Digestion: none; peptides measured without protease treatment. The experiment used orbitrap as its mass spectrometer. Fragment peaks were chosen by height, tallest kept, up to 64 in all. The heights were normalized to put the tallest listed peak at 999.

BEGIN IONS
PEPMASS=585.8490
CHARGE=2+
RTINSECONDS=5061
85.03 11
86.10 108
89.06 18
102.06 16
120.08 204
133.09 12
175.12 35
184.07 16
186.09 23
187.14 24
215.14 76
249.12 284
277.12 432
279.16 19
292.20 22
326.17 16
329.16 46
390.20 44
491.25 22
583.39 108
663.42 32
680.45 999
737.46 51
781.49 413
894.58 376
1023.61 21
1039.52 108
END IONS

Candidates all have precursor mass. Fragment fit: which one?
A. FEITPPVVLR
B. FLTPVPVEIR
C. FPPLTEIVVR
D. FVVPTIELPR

A

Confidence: 99%
Ion assignments:
86.10,Imm-L/I
102.06,Imm-E
120.08,Imm-F
175.12,y(1)
187.14,internal-IT-CO
215.14,internal-IT
249.12,a(2)
277.12,b(2)
292.20,y(5)^2
390.20,b(3)
491.25,b(4)
583.39,y(5)
663.42,y(6)-NH3
680.45,y(6)
781.49,y(7)
894.58,y(8)